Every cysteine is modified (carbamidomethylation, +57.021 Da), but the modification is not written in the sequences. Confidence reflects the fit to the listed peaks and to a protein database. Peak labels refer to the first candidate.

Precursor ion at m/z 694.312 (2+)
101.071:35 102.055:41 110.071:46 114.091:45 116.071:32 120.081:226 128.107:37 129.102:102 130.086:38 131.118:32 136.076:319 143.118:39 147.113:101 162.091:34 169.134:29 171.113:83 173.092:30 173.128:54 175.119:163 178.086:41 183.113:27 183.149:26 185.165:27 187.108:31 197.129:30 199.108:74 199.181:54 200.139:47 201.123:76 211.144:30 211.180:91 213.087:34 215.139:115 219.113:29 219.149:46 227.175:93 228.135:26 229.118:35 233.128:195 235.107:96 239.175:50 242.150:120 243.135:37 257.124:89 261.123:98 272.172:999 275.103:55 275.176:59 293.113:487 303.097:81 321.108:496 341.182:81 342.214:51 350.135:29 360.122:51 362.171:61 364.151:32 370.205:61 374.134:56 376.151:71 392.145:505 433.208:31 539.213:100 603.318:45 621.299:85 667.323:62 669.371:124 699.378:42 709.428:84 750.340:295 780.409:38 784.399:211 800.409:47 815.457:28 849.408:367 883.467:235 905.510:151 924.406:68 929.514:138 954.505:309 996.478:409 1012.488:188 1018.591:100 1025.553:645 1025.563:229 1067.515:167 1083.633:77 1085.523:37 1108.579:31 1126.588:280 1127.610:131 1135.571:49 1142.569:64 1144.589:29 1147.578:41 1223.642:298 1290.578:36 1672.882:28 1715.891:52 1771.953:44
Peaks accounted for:
175.119,y1
272.172,y2
621.299,y5
750.340,y6
849.408,y7
996.478,y8
1067.515,y9
321.108,b2
392.145,b3
539.213,b4
303.097,b2-H2O
374.134,b3-H2O
293.113,a2
364.151,a3
201.123,int VE-CO
213.087,int DP
219.113,int AF
229.118,int VE
235.107,int YA
350.135,int FSD
102.055,Imm-E
120.081,Imm-F
136.076,Imm-Y
Best match: [Acetyl]-DYAFVEFSDPR
Estimated confidence: 60%
Runners-up: none of these, probability 40%
Precursor neutral mass: 1386.609 Da

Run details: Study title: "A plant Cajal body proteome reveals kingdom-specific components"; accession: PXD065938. The origin of the sample is Nicotiana benthamiana. Recorded for this sample: material: leaf nuclear fractions and isolated Cajal bodies; extract: fluorescence-activated sorted nuclei and particles, crosslink reversed; method: label-free, Orbitrap Exploris 480, top20 HCD; pooled peak list. Proteolytic enzyme: trypsin. Note that fragments of known charge are reported as if singly charged.